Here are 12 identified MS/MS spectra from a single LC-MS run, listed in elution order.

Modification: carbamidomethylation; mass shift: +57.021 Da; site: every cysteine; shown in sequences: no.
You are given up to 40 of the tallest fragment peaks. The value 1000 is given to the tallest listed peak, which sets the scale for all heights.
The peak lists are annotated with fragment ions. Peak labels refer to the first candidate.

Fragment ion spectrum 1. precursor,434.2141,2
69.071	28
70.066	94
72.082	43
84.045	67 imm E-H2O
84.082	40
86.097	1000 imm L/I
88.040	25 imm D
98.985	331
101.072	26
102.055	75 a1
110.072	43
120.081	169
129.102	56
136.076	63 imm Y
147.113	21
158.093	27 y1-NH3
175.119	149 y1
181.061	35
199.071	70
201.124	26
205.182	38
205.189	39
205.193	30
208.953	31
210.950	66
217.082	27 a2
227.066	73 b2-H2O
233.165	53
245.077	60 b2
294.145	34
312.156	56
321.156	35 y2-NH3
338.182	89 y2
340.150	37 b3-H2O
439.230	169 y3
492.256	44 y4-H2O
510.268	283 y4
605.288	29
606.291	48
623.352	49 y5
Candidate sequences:
- EDIATYR - secure

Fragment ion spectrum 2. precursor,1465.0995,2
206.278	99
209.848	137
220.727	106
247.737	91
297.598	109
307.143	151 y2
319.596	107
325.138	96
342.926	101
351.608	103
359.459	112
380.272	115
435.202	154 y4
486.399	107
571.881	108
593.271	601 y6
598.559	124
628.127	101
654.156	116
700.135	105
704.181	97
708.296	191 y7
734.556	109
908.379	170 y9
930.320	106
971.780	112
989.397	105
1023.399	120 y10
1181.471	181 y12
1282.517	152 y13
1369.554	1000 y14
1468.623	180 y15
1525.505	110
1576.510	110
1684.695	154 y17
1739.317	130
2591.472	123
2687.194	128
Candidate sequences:
- IGGGWANEDGCQDTVSTSADAEDGTGACK - probable

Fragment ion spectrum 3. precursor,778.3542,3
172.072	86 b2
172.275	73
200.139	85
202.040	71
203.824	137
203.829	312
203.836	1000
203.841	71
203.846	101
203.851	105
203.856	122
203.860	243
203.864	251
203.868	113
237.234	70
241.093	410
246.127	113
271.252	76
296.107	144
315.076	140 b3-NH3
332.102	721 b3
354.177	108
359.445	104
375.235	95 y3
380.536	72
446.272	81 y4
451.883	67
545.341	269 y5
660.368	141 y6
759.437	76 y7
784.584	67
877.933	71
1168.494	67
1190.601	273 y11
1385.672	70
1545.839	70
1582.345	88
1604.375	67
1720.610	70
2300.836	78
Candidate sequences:
- NGCIVCNMGHSNTEVDVASLR - probable

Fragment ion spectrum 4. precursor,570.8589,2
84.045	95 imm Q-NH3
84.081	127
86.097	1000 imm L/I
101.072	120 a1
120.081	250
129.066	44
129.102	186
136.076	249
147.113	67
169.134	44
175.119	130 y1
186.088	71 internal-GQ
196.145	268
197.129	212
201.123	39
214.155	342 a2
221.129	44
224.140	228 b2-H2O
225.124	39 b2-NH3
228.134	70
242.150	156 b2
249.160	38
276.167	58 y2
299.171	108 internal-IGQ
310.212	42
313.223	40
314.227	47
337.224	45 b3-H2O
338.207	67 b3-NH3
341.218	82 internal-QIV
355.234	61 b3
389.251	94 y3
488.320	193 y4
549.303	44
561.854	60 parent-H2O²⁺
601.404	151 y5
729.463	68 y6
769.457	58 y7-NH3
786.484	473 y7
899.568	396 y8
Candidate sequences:
- QLIGQIVLTR - secure

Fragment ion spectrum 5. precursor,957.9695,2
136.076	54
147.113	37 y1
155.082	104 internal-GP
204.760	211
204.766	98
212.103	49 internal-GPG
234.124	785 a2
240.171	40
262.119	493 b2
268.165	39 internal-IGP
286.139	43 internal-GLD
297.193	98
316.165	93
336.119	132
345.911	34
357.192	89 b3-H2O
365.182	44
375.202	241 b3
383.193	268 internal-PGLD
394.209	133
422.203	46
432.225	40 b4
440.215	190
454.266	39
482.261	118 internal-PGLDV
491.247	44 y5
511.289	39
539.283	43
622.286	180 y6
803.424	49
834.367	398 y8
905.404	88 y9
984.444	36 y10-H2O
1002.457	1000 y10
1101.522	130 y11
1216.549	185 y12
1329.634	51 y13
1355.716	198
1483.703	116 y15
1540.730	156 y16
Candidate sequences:
- NFIGPGLDVPAPDMGTGEK - secure

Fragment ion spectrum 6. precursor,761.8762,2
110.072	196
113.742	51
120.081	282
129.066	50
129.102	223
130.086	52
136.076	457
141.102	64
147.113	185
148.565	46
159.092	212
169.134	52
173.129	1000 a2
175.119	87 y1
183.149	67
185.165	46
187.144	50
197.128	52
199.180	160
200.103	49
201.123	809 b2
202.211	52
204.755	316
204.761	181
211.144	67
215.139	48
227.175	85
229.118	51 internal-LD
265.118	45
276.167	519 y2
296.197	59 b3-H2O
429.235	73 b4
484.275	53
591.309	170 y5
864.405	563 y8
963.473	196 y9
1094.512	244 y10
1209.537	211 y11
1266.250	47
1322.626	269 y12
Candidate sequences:
- TVLDMVTGDLSDTR - secure

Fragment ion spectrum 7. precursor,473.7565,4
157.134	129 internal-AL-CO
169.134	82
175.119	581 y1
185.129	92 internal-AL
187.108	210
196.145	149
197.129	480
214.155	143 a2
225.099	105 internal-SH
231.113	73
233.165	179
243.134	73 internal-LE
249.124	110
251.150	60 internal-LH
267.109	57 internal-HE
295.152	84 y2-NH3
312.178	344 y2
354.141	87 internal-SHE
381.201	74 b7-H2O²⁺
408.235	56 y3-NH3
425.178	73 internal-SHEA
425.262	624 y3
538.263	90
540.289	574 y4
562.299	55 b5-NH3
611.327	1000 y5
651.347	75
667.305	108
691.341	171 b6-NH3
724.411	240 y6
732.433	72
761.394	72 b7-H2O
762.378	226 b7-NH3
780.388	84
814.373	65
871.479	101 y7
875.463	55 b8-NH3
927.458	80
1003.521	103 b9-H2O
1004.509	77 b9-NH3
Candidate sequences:
- QILSHEALEFLADLHR - probable

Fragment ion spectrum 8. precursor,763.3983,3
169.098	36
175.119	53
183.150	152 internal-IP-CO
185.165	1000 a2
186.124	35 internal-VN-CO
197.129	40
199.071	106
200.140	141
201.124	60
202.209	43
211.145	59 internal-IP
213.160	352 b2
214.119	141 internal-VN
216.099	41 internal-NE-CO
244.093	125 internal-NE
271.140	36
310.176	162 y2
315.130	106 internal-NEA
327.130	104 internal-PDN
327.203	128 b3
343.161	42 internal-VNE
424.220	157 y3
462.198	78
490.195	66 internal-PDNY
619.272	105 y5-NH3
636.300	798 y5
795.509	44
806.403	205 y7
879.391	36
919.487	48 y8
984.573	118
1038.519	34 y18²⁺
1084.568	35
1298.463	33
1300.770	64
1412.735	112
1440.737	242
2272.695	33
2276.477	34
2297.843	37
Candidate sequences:
- IVNEAESDLRELLGIPDNYK - probable

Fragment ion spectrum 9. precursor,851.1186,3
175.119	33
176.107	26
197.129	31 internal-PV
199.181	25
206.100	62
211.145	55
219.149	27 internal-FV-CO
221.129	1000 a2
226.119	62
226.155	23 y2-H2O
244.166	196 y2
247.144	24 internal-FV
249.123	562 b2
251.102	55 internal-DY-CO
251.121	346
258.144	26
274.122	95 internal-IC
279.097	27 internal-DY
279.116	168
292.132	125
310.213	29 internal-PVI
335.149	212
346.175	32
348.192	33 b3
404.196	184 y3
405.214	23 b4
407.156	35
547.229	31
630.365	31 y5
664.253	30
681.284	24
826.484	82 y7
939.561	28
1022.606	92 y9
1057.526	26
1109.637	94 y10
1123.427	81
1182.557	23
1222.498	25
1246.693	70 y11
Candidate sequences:
- TFVGSVSDYVLHHSPVPVIICPK - probable

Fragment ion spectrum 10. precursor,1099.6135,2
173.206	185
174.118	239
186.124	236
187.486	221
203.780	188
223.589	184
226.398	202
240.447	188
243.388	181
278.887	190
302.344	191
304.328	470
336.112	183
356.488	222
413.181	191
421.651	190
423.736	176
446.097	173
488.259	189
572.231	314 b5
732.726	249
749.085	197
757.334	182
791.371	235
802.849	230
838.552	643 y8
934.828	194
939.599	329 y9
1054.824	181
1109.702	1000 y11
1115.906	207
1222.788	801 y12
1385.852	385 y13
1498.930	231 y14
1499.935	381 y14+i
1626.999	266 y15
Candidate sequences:
- DQDNVQLYLGLTPVGIAIIR - probable

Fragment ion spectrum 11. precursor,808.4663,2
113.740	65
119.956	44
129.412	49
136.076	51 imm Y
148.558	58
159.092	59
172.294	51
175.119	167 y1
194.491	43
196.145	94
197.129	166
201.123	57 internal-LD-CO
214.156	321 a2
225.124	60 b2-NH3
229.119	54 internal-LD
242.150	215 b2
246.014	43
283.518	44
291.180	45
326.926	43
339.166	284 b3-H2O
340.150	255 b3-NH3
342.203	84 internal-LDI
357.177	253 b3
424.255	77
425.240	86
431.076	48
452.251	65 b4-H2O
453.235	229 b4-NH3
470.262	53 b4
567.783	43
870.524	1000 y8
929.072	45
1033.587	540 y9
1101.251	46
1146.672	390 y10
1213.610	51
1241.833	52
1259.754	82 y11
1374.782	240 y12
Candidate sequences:
- QLDILYPMILAVAR - probable

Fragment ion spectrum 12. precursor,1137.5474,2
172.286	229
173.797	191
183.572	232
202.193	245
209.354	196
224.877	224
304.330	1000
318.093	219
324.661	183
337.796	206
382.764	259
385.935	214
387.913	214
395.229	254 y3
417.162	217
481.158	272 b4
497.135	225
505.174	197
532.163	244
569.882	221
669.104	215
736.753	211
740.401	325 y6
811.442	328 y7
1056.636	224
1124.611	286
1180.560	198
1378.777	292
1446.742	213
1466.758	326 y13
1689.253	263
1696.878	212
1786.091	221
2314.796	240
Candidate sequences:
- YSDDVDIDEVQALATLMTFK - probable

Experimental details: The digest was prepared with trypsin. The peptides were measured on Q Exactive.